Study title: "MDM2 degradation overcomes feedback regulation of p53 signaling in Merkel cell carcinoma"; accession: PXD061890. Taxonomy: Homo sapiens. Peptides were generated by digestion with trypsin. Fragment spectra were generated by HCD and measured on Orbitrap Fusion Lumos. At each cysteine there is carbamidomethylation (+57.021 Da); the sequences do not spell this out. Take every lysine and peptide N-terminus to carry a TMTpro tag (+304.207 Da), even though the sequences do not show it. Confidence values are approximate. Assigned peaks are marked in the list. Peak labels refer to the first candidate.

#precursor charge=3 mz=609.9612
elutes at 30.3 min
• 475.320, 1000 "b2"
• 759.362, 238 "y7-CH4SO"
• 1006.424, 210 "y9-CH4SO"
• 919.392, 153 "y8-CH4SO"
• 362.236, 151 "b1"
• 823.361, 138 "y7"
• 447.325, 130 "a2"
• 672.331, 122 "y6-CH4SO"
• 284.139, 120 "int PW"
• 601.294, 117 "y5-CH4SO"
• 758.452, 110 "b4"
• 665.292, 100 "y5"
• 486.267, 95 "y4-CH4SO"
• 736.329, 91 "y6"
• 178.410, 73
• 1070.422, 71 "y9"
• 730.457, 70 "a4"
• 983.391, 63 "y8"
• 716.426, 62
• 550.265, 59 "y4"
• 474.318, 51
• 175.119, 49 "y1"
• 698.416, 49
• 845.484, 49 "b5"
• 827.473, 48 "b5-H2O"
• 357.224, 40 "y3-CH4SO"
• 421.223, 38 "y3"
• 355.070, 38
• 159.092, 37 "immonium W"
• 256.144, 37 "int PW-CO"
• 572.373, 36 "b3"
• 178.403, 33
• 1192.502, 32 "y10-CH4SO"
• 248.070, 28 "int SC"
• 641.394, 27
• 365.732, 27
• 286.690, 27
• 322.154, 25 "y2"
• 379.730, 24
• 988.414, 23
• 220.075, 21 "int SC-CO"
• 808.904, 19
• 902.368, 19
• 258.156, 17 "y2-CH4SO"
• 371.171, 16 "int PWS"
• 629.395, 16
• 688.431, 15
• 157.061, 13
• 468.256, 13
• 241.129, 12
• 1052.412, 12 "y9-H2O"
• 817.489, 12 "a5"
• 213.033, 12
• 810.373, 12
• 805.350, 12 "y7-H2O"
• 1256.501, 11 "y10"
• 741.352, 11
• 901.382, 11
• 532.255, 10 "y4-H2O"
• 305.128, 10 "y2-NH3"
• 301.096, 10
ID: GLPWSCSADEVM[Oxidation]R
How sure: very high
Error: +0.1 ppm | Protein: Heterogeneous nuclear ribonucleoprotein H2 (HNRNPH2, P55795) | Residues: 17-29 | Protein's organism: Homo sapiens | Precursor neutral mass: 1826.862 Da | Residues the ladder does not order: none